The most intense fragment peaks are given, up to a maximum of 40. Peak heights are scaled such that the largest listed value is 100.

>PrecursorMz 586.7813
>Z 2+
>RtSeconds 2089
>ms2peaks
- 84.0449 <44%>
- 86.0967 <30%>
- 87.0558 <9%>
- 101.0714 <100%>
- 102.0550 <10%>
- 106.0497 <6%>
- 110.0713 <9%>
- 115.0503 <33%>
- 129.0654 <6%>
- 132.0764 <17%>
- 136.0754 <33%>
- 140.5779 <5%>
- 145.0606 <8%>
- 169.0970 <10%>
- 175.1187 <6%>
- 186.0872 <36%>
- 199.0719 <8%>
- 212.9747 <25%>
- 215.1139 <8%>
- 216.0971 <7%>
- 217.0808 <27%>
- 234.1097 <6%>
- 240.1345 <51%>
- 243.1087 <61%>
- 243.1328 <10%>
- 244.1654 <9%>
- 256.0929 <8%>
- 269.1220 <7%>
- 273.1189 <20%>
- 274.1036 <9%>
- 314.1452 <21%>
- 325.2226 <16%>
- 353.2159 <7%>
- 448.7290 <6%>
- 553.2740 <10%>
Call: GGQAPAAIESGQS (99%)
Mods: none | Chemical formula: C47H77N15O20 | Precursor error: +1.0 ppm | Matched intensity: 68% | Bond coverage: 6 of 12 | Order taken from the database: P5-A7, I8-G11
What each peak is: 106.0497 is y1, 234.1097 is y2, 115.0503 is b2, 243.1087 is b3, 314.1452 is b4, 553.2740 is b7, 216.0971 is y2-H2O, 217.0808 is y2-NH3, 273.1189 is y3-H2O, 274.1036 is y3-NH3, 87.0558 is a2, 215.1139 is a3, 240.1345 is int APA, 353.2159 is int PAAI, 84.0449 is immonium E-H2O, 86.0967 is immonium L/I, 101.0714 is immonium Q, 102.0550 is immonium E

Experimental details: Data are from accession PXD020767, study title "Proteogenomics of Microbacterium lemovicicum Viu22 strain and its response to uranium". Organism: Microbacterium sp. LEw-1055. The sample: strain: Viu22. For digestion, trypsin was used. Note that the instrument was Q Exactive HF.